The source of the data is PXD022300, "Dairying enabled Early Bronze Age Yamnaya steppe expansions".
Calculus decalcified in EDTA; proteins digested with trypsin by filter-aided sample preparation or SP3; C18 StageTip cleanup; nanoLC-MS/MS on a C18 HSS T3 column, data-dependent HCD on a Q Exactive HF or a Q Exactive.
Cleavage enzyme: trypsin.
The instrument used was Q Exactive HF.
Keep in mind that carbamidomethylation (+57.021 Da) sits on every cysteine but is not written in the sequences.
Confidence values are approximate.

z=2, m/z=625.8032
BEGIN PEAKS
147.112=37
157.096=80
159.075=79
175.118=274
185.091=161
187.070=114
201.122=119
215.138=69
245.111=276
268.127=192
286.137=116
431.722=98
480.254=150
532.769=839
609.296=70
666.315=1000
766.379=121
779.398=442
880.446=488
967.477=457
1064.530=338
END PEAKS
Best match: GEPSTLGEFASR
Reliability: very high
Molecular formula: C53H83N15O20; Error: -1.6 ppm; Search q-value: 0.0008; Order not shown by the fragments: G1-E2, F9-S11
Identified fragments:
ion	m/z
y1 +R	175.118
y4 +FAS	480.254
y5 +E	609.296
y6 +G	666.315
y7 +L	779.398
y8 +T	880.446
y9 +S	967.477
y10 +P	1064.530
y10(2+)	532.769
b2 +GE	187.070
y8-H2O(2+)	431.722
a2	159.075
PS-CO internal	157.096
PS internal	185.091
TL internal	215.138
PST-H2O internal	268.127
PST internal	286.137